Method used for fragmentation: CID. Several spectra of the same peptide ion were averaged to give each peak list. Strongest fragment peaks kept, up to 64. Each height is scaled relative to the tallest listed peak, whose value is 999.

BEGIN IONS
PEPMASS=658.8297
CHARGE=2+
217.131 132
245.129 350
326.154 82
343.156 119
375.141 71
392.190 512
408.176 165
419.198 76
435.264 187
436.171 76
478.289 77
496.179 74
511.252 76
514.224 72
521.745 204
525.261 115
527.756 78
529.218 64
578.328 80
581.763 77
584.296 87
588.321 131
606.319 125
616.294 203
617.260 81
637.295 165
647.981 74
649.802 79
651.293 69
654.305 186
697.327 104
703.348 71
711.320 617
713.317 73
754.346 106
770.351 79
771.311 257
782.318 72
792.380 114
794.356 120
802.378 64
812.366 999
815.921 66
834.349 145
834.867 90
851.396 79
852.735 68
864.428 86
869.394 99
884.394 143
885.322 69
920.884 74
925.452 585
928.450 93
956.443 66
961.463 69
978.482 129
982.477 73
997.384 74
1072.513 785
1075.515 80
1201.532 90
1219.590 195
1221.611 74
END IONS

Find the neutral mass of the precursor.
Neutral mass: 1315.645 Da; formula: (m/z − 1.00728) × 2.

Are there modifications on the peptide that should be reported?
None to report.

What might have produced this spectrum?
PFFLTGESYAGK
Confidence: 0.99

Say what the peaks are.
812.366 -> y8, 1072.513 -> y10, 711.320 -> y7, 925.452 -> y9, 392.190 -> b3, 1219.590 -> y11, 654.305 -> y6, 217.131 -> a2, 606.319 -> b5, 794.356 -> y8-18, 525.261 -> y5, 792.380 -> b7, 578.328 -> a5, 527.756 -> y10-18^2, 375.141 -> internal TGES

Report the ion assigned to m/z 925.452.
The ion observed at m/z 925.452 is y9. It represents the last 9 residues (LTGESYAGK), charge 1+.